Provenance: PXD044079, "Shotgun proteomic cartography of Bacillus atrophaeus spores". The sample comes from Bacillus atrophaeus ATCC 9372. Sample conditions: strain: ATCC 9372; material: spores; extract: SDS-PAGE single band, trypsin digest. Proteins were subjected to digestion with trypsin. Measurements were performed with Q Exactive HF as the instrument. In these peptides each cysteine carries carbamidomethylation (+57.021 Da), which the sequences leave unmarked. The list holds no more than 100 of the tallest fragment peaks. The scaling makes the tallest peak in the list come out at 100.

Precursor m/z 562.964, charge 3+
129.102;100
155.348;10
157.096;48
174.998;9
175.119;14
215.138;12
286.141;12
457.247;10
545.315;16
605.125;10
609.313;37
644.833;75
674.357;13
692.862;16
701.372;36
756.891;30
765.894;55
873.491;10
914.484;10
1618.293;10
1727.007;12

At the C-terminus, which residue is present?
Arginine, i.e. R.

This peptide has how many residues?
Peptide length = 16 residues.

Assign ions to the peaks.
y1 at 175.12; y5 at 545.32; y6 at 674.36; y8 at 873.49; y11++ at 609.31; y12++ at 644.83; y13++ at 701.37; y14++ at 765.89; b2 at 157.10; b3 at 286.14; b15++ at 756.89; y13-NH3++ at 692.86; a2 at 129.10

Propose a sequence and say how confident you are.
1. GVELASEQAKENGAKR | confident, 99%

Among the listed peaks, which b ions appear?
b2, b3 and b15.

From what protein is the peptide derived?
Malonyl CoA-acyl carrier protein transacylase (BATR1942_05745, A0ABN3ZBF4), residues 175 to 190.